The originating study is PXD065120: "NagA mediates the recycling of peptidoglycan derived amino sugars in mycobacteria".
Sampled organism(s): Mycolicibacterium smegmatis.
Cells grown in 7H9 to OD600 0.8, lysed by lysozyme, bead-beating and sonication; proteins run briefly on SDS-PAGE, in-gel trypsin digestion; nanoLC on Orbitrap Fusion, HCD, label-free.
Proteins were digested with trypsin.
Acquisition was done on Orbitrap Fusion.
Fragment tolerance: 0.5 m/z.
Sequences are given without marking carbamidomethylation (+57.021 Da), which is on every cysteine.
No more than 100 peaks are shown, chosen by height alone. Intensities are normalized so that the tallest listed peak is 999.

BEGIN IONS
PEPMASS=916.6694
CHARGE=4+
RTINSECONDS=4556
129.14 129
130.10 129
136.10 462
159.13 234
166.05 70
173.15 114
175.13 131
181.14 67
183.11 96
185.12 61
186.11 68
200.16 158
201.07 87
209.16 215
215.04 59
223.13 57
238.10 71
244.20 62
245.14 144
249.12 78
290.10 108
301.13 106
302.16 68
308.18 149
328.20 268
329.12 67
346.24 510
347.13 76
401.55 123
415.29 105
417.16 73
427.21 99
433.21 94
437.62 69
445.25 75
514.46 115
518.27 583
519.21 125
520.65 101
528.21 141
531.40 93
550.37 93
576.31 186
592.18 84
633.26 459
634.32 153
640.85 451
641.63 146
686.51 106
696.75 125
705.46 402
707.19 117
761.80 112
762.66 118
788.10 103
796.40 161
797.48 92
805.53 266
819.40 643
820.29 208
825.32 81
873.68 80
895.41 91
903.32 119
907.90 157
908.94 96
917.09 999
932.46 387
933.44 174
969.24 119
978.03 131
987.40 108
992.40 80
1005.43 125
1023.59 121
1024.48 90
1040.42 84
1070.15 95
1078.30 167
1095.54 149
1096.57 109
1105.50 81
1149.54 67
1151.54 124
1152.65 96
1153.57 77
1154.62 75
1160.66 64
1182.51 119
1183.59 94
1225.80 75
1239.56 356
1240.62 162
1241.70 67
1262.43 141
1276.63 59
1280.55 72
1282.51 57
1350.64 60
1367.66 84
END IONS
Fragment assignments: 819.40 (y7), 518.27 (y5), 346.24 (y3), 136.10 (imm(Y)), 633.26 (y6), 640.85 (b11 2+), 705.46 (b12 2+), 932.46 (y8), 1239.56 (y11), 328.20 (y3-H2O), 805.53 (b14 2+), 159.13 (imm(W)), 209.16 (b2), 820.29 (y7 isotope), 576.31 (b10 2+), 933.44 (y8 isotope), 1078.30 (b19 2+), 1240.62 (y11 isotope), 634.32 (y6 isotope), 308.18 (b3), 1095.54 (y9), 175.13 (y1), 978.03 (b17 2+), 519.21 (y5 isotope), 1151.54 (b10), 1023.59 (b9), 1182.51 (y10), 1096.57 (y9 isotope), 1152.65 (b10 isotope), 1183.59 (y10 isotope), 433.21 (b7 2+), 1024.48 (b9 isotope), 1367.66 (y12), 1280.55 (b11), 1149.54 (b21 2+), 181.14 (a2), 1350.64 (y12-NH3)
Interpretation: AHVFHSWSAQEEISPM(ox)TVTAAQGSYLWDGDGNR
Chance of being right: 99%
Lower-ranked matches: none in contention
Elemental formula: C160H231N45O53S; Monoisotopic mass: 3662.6485 Da; Error: +0.0 ppm; Intensity explained: 54%; Bond coverage: 20 of 32; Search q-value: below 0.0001; From protein: Adenosylmethionine--8-amino-7-oxononanoate transaminase (MSMEG_2450, A0QV52); Protein positions: 32-64; Neutral mass: 3662.648 Da; Stretches of unproven order: A1-H2, F4-W7, S8-A9, I13-S14, P15-T17, V18-T19, G29-D30, G31-N32